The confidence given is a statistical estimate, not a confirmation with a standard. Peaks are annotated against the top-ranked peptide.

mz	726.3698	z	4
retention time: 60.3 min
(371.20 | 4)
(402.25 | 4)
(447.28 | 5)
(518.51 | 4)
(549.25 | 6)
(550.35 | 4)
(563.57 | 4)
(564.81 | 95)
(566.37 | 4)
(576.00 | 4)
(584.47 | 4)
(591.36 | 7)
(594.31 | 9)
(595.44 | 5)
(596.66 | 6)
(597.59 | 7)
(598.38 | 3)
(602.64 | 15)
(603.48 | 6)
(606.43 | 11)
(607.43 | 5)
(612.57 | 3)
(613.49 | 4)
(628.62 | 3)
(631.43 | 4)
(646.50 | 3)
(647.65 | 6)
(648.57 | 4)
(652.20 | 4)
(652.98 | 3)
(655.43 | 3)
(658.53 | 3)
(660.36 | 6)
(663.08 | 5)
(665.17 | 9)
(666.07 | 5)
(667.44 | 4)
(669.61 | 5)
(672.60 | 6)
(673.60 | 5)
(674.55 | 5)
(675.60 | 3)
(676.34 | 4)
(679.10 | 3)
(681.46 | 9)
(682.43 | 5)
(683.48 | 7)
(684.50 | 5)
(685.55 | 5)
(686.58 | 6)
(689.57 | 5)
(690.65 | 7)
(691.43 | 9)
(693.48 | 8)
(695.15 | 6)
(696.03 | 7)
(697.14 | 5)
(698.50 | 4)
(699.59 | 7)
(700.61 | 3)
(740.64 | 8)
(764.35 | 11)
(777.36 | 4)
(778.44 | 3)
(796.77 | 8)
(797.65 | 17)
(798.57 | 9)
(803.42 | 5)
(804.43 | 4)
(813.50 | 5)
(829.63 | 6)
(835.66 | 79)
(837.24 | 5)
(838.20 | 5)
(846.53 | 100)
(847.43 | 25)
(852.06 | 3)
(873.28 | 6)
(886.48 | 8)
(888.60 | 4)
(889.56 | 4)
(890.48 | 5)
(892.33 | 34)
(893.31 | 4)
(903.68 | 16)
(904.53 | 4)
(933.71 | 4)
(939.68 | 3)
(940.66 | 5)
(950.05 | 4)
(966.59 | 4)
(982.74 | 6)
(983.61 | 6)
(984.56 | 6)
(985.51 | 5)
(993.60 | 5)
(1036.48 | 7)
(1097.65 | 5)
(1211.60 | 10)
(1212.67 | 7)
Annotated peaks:
| m/z | ion |
|---|---|
| 803.42 | y8 |
| 846.53 | y18²⁺ |
| 564.81 | y18³⁺ |
| 903.68 | y19²⁺ +N |
| 602.64 | y19³⁺ |
| 764.35 | y23³⁺ |
| 835.66 | y25³⁺ +DV |
| 892.33 | y27³⁺ +GI |
| 1097.65 | b10 |
| 1211.60 | b11 +N |
| 606.43 | b11²⁺ |
Likeliest peptide: DLGIDVDKQLNPN[Deamidated]GGAIALGHPVGASGC[Carbamidomethyl]R (prob. 85%)
Explained intensity: 44%; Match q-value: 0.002; Neutral mass: 2901.450 Da

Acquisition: The sample: organism: Mus musculus gut microbiota; material: stool; treatment: 15N-labelled diet; mixture: labelled sample plus unlabelled day 0 reference. Enzyme: trypsin. Fragmentation: CID; instrument: LTQ Orbitrap Elite. Fragment m/z values are accurate only to about 0.5.